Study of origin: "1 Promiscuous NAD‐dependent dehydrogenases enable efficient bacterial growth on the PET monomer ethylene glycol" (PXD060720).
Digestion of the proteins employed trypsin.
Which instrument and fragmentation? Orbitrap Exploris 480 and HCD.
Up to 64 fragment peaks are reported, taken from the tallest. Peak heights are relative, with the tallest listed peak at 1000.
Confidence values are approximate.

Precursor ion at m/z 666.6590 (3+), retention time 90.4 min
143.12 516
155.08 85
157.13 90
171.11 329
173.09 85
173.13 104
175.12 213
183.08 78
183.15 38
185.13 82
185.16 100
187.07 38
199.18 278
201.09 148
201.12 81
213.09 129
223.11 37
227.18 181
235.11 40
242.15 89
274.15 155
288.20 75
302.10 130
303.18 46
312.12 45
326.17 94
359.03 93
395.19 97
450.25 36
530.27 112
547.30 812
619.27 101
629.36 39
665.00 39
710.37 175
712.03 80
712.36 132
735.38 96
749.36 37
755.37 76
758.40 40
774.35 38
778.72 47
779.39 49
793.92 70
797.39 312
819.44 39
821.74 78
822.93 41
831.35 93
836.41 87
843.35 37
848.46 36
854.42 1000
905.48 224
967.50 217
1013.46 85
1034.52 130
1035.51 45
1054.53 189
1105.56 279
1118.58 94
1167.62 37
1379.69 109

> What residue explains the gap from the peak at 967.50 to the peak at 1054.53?
Between the peaks lies a gap of 87.03, matching serine (S), for which the residue mass is 87.03.

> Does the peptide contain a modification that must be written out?
No, none.

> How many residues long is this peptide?
The peptide has 18 residues.

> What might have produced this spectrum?
AVADDFPDLSLGSYPFQR (confidence 99%)

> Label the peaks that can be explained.
* 175.12 = y_1+
* 303.18 = y_2+
* 450.25 = y_3+
* 547.30 = y_4+
* 274.15 = y_4++
* 710.37 = y_5+
* 797.39 = y_6+
* 854.42 = y_7+
* 967.50 = y_8+
* 1054.53 = y_9+
* 1167.62 = y_10+
* 1379.69 = y_12+
* 171.11 = b_2+
* 242.15 = b_3+
* 619.27 = b_6+
* 831.35 = b_8+
* 530.27 = y_4-NH3+
* 779.39 = y_6-H2O+
* 836.41 = y_7-H2O+
* 755.37 = y_13-NH3++
* 1013.46 = b_10-H2O+
* 143.12 = a_2+
* 173.13 = int LS-CO
* 187.07 = int AD
* 201.12 = int LS
* 213.09 = int PD
* 302.10 = int ADD
* 326.17 = int PDL

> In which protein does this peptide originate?
Molybdopterin binding domain (Pden_1980, A1B3H8), residues 198 to 215.